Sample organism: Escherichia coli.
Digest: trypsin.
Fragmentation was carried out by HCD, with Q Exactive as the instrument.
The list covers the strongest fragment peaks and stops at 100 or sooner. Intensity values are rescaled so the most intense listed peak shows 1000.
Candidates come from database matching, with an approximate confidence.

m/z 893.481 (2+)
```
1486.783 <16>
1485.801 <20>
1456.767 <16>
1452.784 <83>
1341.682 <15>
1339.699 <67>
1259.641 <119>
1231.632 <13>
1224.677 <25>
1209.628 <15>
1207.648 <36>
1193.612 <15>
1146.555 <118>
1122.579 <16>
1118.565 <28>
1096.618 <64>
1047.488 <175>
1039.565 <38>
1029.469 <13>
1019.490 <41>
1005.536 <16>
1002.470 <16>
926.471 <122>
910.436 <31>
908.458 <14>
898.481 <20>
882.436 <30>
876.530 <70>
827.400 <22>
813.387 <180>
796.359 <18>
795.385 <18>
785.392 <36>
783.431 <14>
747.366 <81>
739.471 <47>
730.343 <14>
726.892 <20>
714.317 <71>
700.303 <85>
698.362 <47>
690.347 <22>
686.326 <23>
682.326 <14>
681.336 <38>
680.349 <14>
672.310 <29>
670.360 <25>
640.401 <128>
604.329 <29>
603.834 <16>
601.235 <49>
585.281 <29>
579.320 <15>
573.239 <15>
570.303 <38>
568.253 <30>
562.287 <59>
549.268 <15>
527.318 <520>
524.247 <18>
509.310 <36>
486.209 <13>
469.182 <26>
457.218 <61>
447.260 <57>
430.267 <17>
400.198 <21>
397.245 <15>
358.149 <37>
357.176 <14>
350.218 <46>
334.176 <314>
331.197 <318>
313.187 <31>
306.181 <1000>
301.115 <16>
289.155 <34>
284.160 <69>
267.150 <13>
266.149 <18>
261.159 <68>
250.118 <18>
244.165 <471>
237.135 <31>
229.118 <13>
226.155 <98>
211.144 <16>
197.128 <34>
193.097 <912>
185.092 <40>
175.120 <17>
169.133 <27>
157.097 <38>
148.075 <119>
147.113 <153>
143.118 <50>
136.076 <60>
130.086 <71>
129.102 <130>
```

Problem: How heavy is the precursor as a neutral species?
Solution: 1784.947 Da [(m/z − 1.00728) × 2].

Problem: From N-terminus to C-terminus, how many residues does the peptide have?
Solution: Residue count: 15.

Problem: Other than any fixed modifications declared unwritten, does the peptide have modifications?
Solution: Yes, it is modified: carbamidomethylation on the N-terminus.

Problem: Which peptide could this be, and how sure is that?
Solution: [+57.0215]-YLLDQGYHVIPVSPK
Match confidence: 90%

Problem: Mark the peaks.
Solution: 129.102 y(1)-H2O | 130.086 y(1)-NH3 | 136.076 Y immonium | 147.113 y(1) | 157.097 int(SP-CO) | 169.133 int(PV-CO) | 185.092 int(SP) | 193.097 a(1) | 197.128 int(PV) | 211.144 int(IP) | 226.155 y(2)-H2O | 229.118 int(LD) | 237.135 int(HV) | 244.165 y(2) | 266.149 int(PVS-H2O) | 284.160 int(PVS) | 301.115 int(DQG) | 306.181 a(2) | 313.187 y(3)-H2O | 331.197 y(3) | 334.176 b(2) | 350.218 int(HVI) | 357.176 int(LDQ) | 358.149 int(GYH) | 397.245 int(IPVS) | 400.198 int(YHV) | 430.267 y(4) | 447.260 b(3) | 457.218 int(GYHV) | 486.209 int(QGYH) | 509.310 y(5)-H2O | 524.247 b(8)^2+ | 527.318 y(5) | 562.287 b(4) | 603.834 y(11)-H2O^2+ | 604.329 y(11)-NH3^2+ | 640.401 y(6) | 670.360 y(12)^2+ | 690.347 b(5) | 726.892 y(13)^2+ | 730.343 b(6)-NH3 | 739.471 y(7) | 747.366 b(6) | 783.431 y(14)^2+ | 876.530 y(8) | 882.436 a(7) | 910.436 b(7) | 1019.490 a(8) | 1029.469 b(8)-H2O | 1047.488 b(8) | 1096.618 y(10) | 1118.565 a(9) | 1146.555 b(9) | 1207.648 y(11)-NH3 | 1224.677 y(11) | 1259.641 b(10) | 1339.699 y(12) | 1452.784 y(13)

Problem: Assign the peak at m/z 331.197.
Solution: mz=331.197; ion=y(3); description=the last 3 residues (SPK), charge 1+